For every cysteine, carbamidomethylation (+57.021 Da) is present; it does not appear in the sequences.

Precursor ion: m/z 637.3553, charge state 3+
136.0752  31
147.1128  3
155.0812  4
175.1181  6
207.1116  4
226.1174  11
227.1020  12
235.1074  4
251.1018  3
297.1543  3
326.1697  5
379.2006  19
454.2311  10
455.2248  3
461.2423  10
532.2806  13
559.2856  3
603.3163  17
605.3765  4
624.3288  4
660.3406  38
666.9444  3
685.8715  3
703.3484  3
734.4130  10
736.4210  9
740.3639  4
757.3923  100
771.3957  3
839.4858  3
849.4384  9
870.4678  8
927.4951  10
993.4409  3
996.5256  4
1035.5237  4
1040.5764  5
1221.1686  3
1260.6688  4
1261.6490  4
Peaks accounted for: 757.3923 is b7 | 660.3406 is y7 | 379.2006 is y8²⁺ | 603.3163 is y6 | 532.2806 is y5 | 227.1020 is internal-PE | 226.1174 is internal-PGA | 927.4951 is b9 | 461.2423 is y4 | 454.2311 is internal-PEVQ | 870.4678 is b8 | 175.1181 is y1 | 1040.5764 is b10 | 326.1697 is internal-PEV | 740.3639 is b7-NH3 | 155.0812 is internal-PG | 624.3288 is internal-PEVQIG | 297.1543 is internal-PGAA | 455.2248 is internal-PGAAGT
Suggested sequence: VGFPEVQIGILPGAAGTQR, 0.99
Modifications: none
Elemental formula: C86H140N24O25
Theoretical neutral mass: 1909.0421 Da
Share of listed intensity explained: 71%
Bond coverage: 10 of 18
Organism: Mytilus edulis
Observed mass: 1909.044 Da

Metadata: This one is from Mytilus edulis. Recorded for this sample: material: digestive gland mitochondria; extract: phosphoprotein enrichment; treatment: hypoxia-reoxygenation (10 min anoxia, 15 min reoxygenation). Proteins were digested with trypsin. Spectra were acquired on Q Exactive.